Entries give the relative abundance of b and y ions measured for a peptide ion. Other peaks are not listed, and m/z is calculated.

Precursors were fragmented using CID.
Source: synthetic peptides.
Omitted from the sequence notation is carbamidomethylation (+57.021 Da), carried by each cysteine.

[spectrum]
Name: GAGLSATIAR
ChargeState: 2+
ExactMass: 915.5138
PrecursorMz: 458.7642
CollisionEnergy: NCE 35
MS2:
(175.1190, 14)[y1] (186.0873, 5)[b3]
(246.1561, 8)[y2] (299.1714, 31)[b4]
(359.2401, 10)[y3] (366.2242, 2)[y7^2]
(386.2034, 27)[b5] (394.7349, 11)[y8^2]
(430.2534, 2)[y9^2] (531.3250, 33)[y5]
(558.2882, 4)[b7] (618.3569, 100)[y6]
(671.3723, 3)[b8] (731.4410, 3)[y7]
(742.4094, 4)[b9] (788.4625, 11)[y8]

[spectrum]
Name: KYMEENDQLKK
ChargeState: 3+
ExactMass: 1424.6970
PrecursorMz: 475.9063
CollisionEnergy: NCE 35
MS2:
(147.1128, 4)[y1] (258.6788, 2)[y4^2]
(275.2078, 2)[y2] (292.1656, 4)[b2]
(316.1923, 9)[y5^2] (341.1493, 2)[b5^2]
(373.2138, 11)[y6^2] (388.2918, 2)[y3]
(398.1707, 6)[b6^2] (423.2061, 13)[b3]
(437.7351, 100)[y7^2] (455.6842, 5)[b7^2]
(502.2564, 49)[y8^2] (516.3504, 2)[y4]
(519.7135, 3)[b8^2] (552.2487, 14)[b4]
(567.7766, 7)[y9^2] (576.2555, 4)[b9^2]
(631.3774, 7)[y5] (640.3030, 23)[b10^2]
(649.3083, 30)[y10^2] (681.2913, 14)[b5]
(745.4203, 4)[y6] (1003.5055, 1)[y8]
(1038.4197, 2)[b8]

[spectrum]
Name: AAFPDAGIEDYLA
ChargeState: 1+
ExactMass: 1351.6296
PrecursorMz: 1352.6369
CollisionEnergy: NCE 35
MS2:
(502.2296, 1)[b5] (630.2882, 1)[b7]
(743.3723, 7)[b8] (780.3774, 3)[y7]
(851.4146, 6)[y8] (872.4149, 10)[b9]
(987.4418, 12)[b10] (1063.4943, 82)[y10]
(1150.5051, 52)[b11] (1210.5626, 43)[y11]
(1263.5892, 100)[b12]

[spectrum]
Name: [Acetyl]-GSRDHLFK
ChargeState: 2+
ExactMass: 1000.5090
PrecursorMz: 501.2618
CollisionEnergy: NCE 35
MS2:
(147.1128, 7)[y1] (187.0713, 1)[b2]
(229.6033, 3)[b4^2] (272.6657, 2)[y4^2]
(294.1812, 54)[y2] (298.1328, 17)[b5^2]
(343.1725, 5)[b3] (354.6748, 79)[b6^2]
(407.2653, 16)[y3] (408.2298, 7)[y6^2]
(428.2090, 44)[b7^2] (451.7458, 4)[y7^2]
(458.1994, 90)[b4] (544.3242, 57)[y4]
(595.2583, 60)[b5] (659.3511, 5)[y5]
(708.3423, 100)[b6] (815.4523, 2)[y6]
(855.4108, 88)[b7]

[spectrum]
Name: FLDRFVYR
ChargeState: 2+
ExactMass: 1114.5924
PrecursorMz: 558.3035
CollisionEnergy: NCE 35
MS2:
(175.1190, 15)[y1] (261.1598, 4)[b2]
(338.1823, 9)[y2] (340.1818, 2)[b5^2]
(370.7137, 100)[y5^2] (376.1867, 3)[b3]
(428.2272, 6)[y6^2] (437.2507, 8)[y3]
(471.2476, 2)[b7^2] (484.7693, 5)[y7^2]
(532.2878, 12)[b4] (584.3191, 24)[y4]
(679.3562, 4)[b5] (778.4246, 23)[b6]
(941.4880, 27)[b7]

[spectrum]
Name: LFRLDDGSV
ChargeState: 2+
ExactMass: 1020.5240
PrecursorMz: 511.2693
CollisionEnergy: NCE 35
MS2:
(205.1183, 9)[y2] (261.1598, 9)[b2]
(262.1397, 6)[y3] (377.1667, 6)[y4]
(380.7030, 15)[b6^2] (409.2138, 11)[b7^2]
(417.2609, 38)[b3] (452.7298, 91)[b8^2]
(454.7273, 13)[y8^2] (492.1936, 100)[y5]
(530.3449, 34)[b4] (605.2777, 13)[y6]
(645.3719, 25)[b5] (760.3988, 25)[b6]
(761.3788, 60)[y7] (817.4203, 30)[b7]
(904.4523, 89)[b8]

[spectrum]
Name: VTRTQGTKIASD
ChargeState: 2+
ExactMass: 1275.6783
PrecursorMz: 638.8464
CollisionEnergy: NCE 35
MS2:
(221.0768, 5)[y2] (292.1139, 2)[y3]
(357.2245, 7)[b3] (405.1980, 5)[y4]
(410.2140, 1)[y8^2] (436.7511, 16)[b8^2]
(458.2722, 5)[b4] (460.7378, 1)[y9^2]
(493.2931, 100)[b9^2] (528.8116, 79)[b10^2]
(533.2930, 11)[y5] (538.7884, 5)[y10^2]
(572.3276, 48)[b11^2] (586.3307, 20)[b5]
(589.3122, 19)[y11^2] (643.3522, 3)[b6]
(691.3621, 6)[y7] (744.3999, 40)[b7]
(819.4207, 2)[y8] (872.4948, 52)[b8]
(920.4683, 4)[y9] (985.5789, 17)[b9]
(1056.6160, 3)[b10] (1076.5695, 1)[y10]

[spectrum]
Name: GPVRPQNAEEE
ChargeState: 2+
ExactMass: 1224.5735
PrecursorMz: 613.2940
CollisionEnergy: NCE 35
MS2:
(277.1030, 4)[y2] (406.1456, 2)[y3]
(410.2510, 12)[b4] (475.2462, 12)[b9^2]
(477.1827, 2)[y4] (507.3038, 2)[b5]
(539.7675, 100)[b10^2] (591.2256, 14)[y5]
(635.3624, 8)[b6] (719.2842, 1)[y6]
(749.4053, 9)[b7] (816.3370, 16)[y7]
(820.4424, 18)[b8] (949.4850, 46)[b9]
(972.4381, 7)[y8] (1078.5276, 8)[b10]

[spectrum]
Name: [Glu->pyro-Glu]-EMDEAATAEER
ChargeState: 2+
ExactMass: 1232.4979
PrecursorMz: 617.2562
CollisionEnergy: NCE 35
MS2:
(175.1190, 2)[y1] (243.0798, 4)[b2]
(303.1481, 2)[y5^2] (304.1616, 21)[y2]
(338.6667, 1)[y6^2] (358.1067, 12)[b3]
(374.1852, 3)[y7^2] (433.2041, 58)[y3]
(487.1493, 23)[b4] (496.2200, 8)[y9^2]
(504.2412, 92)[y4] (558.1865, 64)[b5]
(561.7402, 4)[y10^2] (605.2889, 100)[y5]
(629.2236, 50)[b6] (676.3260, 61)[y6]
(730.2712, 68)[b7] (747.3632, 34)[y7]
(801.3083, 16)[b8] (876.4058, 2)[y8]
(930.3510, 18)[b9] (991.4327, 1)[y9]
(1059.3936, 7)[b10]

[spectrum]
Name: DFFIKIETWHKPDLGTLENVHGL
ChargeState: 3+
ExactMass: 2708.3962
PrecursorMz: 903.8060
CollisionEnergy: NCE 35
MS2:
(263.1026, 3)[b2] (326.1823, 13)[y3]
(382.7207, 2)[b6^2] (410.1711, 27)[b3]
(425.2507, 4)[y4] (470.2484, 3)[y9^2]
(523.2551, 9)[b4] (526.7904, 2)[y10^2]
(539.2936, 6)[y5] (584.3038, 2)[y11^2]
(632.8303, 5)[y12^2] (651.3501, 4)[b5]
(659.3350, 12)[b10^2] (668.3362, 10)[y6]
(696.8777, 21)[y13^2] (723.3824, 100)[b11^2]
(764.4341, 22)[b6] (765.4072, 20)[y14^2]
(771.9088, 7)[b12^2] (781.4203, 21)[y7]
(829.4223, 51)[b13^2] (858.4468, 17)[y15^2]
(882.4680, 15)[y8] (885.9643, 42)[b14^2]
(893.4767, 11)[b7] (908.9706, 4)[y16^2]
(914.4750, 2)[b15^2] (939.4894, 19)[y9]
(964.9989, 16)[b16^2] (973.4919, 20)[y17^2]
(994.5244, 5)[b8] (1021.5410, 17)[b17^2]
(1030.0339, 41)[y18^2] (1052.5735, 25)[y10]
(1086.0623, 12)[b18^2] (1094.0814, 45)[y19^2]
(1143.0837, 12)[b19^2] (1150.6235, 19)[y20^2]
(1167.6005, 5)[y11] (1180.6038, 9)[b9]
(1192.6179, 72)[b20^2] (1224.1577, 6)[y21^2]
(1261.1473, 2)[b21^2] (1264.6532, 93)[y12]
(1289.6581, 15)[b22^2] (1317.6626, 16)[b10]
(1392.7482, 5)[y13] (1445.7576, 6)[b11]
(1529.8070, 1)[y14]